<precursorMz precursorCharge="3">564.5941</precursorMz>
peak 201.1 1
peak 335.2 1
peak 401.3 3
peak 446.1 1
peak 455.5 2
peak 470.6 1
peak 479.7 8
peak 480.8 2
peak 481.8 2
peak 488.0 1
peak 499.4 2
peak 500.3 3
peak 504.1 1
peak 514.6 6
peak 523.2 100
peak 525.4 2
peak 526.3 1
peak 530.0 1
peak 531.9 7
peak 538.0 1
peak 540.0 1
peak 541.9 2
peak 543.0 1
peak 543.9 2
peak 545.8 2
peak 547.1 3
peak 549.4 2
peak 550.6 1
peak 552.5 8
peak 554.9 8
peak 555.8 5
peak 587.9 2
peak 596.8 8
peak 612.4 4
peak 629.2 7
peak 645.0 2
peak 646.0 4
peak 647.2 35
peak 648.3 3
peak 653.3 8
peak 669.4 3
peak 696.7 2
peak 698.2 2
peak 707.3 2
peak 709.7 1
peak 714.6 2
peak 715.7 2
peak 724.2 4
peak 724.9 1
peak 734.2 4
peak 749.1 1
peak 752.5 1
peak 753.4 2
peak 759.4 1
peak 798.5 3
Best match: DASILFSC(+57.02)EGPNPER
Confidence: 99%
Mods: carbamidomethylation on C8
Formula: C71H110N20O26S
Calculated mass: 1690.7621 Da
Precursor mass error: -1.0 ppm
Explained intensity: 65%
Protein: Cholesterol side-chain cleavage enzyme, mitochondrial (Cyp11a1, Q9QZ82)
Position in protein: 103-117
Annotated peaks: y3 at 401.3 | y8(2+) at 479.7 | b5 at 500.3 | y9(2+) at 523.2 | b10-H2O(2+) at 531.9 | y10(2+) at 596.8 | y5 at 612.4 | b6 at 647.2 | b6 iso1 at 648.3 | y11(2+) at 653.3 | y6 at 669.4 | y7 at 798.5

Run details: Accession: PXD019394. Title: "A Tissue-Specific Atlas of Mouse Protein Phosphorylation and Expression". The sample was taken from Mus musculus. Conditions of this sample: run type: fraction series; material: testis; extract: phosphopeptides, SCX-IMAC enrichment; fraction: 6. Proteolysis: trypsin. Data were collected with CID fragmentation on LTQ Orbitrap. Low-resolution MS/MS; allow 0.5 m/z on fragment masses.